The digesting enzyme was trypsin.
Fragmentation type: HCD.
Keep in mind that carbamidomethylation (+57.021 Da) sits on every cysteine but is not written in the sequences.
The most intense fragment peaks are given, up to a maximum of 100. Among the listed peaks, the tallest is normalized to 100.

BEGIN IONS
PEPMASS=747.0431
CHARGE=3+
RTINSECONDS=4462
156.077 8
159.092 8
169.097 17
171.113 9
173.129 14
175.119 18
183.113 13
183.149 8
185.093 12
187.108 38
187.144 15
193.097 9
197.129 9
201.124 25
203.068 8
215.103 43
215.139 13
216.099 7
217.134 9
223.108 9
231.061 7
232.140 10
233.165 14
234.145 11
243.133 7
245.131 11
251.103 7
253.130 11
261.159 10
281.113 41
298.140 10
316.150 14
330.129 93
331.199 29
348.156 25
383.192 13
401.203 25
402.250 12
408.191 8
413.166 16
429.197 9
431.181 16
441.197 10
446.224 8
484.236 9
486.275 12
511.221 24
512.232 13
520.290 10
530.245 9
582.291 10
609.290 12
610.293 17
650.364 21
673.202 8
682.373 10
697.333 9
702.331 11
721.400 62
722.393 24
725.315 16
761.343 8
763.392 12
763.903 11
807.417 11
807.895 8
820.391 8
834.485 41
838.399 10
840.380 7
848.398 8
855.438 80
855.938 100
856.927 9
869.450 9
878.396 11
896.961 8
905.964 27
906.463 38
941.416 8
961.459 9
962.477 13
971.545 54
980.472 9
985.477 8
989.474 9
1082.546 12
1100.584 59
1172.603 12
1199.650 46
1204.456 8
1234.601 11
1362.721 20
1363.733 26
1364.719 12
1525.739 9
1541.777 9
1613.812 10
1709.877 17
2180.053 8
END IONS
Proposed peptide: VDDVTPSYYVEHLATFAVGR
Estimated probability: 0.99
Competing matches: nothing close
Elemental formula: C102H151N25O32
Monoisotopic mass: 2238.0957 Da
Bond coverage: 15 of 19
Neutral mass: 2238.107 Da
Stretches of unproven order: V1-D2, P6-S7, T15-F16, A17-V18
Peak identities:
* 171.113 = internal AV
* 173.129 = internal VT-CO
* 175.119 = y1
* 183.113 = internal VT-H2O
* 185.093 = internal PS
* 187.108 = a2
* 201.124 = internal VT
* 203.068 = internal DD-CO
* 215.103 = b2
* 223.108 = internal SY-CO
* 231.061 = internal DD
* 232.140 = y2
* 251.103 = internal SY
* 298.140 = internal DVT-H2O
* 316.150 = internal DVT
* 330.129 = b3
* 348.156 = internal PSY
* 401.203 = a4
* 402.250 = y4
* 429.197 = b4
* 431.181 = internal DDVT
* 486.275 = y9^2
* 511.221 = internal PSYY
* 512.232 = b5-H2O
* 530.245 = b5
* 609.290 = b6-H2O
* 650.364 = y6
* 721.400 = y7
* 763.392 = y13^2
* 834.485 = y8
* 855.438 = y15^2
* 855.938 = y15^2+i
* 896.961 = y16-H2O^2
* 905.964 = y16^2
* 906.463 = y16^2+i
* 971.545 = y9
* 1100.584 = y10
* 1199.650 = y11
* 1362.721 = y12
* 1363.733 = y12+i
* 1709.877 = y15